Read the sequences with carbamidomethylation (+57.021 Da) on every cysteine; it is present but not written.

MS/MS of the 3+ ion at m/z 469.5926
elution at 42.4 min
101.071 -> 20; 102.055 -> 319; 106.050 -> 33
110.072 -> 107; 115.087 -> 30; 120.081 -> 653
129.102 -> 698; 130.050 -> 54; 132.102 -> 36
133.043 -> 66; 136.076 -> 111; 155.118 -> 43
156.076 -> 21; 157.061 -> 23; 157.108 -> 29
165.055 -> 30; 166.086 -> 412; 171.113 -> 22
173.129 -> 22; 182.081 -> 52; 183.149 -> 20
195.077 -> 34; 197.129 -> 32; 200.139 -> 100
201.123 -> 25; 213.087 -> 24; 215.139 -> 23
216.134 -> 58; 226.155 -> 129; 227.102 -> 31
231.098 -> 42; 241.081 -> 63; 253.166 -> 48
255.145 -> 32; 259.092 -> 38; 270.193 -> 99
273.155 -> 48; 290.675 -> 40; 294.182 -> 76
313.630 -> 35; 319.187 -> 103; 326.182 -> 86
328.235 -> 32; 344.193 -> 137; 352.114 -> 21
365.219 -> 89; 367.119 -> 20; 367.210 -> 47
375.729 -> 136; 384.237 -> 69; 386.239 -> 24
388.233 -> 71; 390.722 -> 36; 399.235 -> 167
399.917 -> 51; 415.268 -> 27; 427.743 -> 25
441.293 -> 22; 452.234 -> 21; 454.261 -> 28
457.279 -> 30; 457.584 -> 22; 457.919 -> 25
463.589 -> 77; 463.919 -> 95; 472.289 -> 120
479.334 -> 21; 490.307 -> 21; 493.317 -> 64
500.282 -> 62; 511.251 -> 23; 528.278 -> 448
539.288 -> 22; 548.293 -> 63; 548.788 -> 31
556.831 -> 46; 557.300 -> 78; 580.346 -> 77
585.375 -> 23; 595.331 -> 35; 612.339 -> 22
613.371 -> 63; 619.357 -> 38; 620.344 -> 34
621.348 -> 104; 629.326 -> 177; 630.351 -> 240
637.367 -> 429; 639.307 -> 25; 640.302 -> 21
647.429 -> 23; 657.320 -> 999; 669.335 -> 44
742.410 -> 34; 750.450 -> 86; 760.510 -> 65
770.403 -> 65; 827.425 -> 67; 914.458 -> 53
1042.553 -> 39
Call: RIEEELGSKAKF (near certain, 99%)
Error: -0.4 ppm
Matched intensity: 66%
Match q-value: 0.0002
From protein: Alpha-enolase (ENO1, P06733)
Protein positions: 412-423
Labelled peaks: 657.320 is b5 | 120.081 is imm F | 528.278 is b4 | 637.367 is y6 | 166.086 is y1 | 102.055 is imm E | 629.326 is a5 | 399.235 is b3 | 344.193 is int(GSKA) | 375.729 is y7²⁺ | 621.348 is b11²⁺ | 319.187 is y6²⁺ | 200.139 is int(KA) | 270.193 is b2 | 463.919 is precursor-NH3³⁺ | 365.219 is y3 | 750.450 is y7 | 557.300 is b10²⁺ | 463.589 is precursor-H2O³⁺ | 580.346 is y5 | 294.182 is y2 | 827.425 is b7 | 770.403 is b6 | 493.317 is y4 | 241.081 is int(EE-H2O) | 548.293 is b10-H2O²⁺ | 500.282 is a4 | 216.134 is int(SK) | 914.458 is b8 | 273.155 is int(GSK) | 253.166 is b2-NH3 | 231.098 is int(EE-CO) | 290.675 is y5²⁺ | 1042.553 is b9 | 619.357 is y6-H2O | 259.092 is int(EE) | 620.344 is y6-NH3 | 742.410 is a6 | 255.145 is int(GSK-H2O) | 328.235 is int(KAK) | 548.788 is b10-NH3²⁺ | 415.268 is int(SKAK) | 639.307 is b5-H2O | 386.239 is int(LGSK) | 511.251 is b4-NH3 | 612.339 is b11-H2O²⁺ | 171.113 is int(LG)

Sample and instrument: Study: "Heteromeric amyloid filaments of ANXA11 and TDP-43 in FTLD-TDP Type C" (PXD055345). Origin (species): Homo sapiens. The sample: material: prefrontal cortex, sarkosyl-insoluble filament extract; clinical group: FTLD-TDP type C; extract: sarkosyl-insoluble, chymotrypsin digest; fraction: 3. Digestion of the proteins employed chymotrypsin. Instrument = Q Exactive Plus; fragmentation = HCD.